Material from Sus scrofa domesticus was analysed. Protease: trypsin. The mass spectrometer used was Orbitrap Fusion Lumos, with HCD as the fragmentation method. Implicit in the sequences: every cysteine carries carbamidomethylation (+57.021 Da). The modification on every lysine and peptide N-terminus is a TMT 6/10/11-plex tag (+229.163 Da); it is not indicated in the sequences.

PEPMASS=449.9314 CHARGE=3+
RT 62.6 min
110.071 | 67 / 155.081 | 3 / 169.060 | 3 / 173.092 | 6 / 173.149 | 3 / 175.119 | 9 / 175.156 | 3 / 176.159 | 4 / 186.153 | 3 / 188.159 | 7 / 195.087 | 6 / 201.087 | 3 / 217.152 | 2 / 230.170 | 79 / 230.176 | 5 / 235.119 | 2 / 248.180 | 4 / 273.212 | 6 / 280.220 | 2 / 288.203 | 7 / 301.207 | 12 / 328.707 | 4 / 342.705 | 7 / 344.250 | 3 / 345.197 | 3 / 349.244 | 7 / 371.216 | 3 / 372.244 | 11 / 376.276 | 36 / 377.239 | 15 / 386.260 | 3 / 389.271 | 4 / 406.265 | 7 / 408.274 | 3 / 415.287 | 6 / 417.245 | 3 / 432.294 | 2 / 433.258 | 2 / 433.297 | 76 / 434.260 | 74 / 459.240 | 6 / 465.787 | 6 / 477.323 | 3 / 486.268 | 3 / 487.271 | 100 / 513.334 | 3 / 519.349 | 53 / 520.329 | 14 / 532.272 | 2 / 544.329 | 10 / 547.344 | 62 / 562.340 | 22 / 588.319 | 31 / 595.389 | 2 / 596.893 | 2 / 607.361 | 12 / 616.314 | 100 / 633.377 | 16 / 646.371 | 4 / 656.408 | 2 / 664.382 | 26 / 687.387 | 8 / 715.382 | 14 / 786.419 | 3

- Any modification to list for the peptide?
  No modification to report.

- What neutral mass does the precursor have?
  1346.772 Da. Working: subtract the proton mass 1.00728 from the m/z, then multiply by 3.

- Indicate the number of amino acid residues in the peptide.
  Number of residues: 9.

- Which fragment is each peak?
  [(230.170, "whole tag"), (433.297, "y2"), (434.260, "b2"), (110.071, "immonium H"), (547.344, "b3"), (519.349, "a3"), (376.276, "y1"), (664.382, "y5"), (377.239, "b1"), (520.329, "y3"), (607.361, "y4"), (342.705, "b4 2+"), (349.244, "a1"), (406.265, "a2"), (195.087, "int. HG"), (415.287, "y2-H2O"), (646.371, "y5-H2O"), (371.216, "b5 2+"), (217.152, "y2 2+")]

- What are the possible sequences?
  FGLHGSSGK - 0.99
Likely also present: AADEVAEGK (3+, m/z 449.92): b2 372.244, b3 487.271, y3 562.340, b4 616.314, y4 633.377, b5 715.382, b6 786.419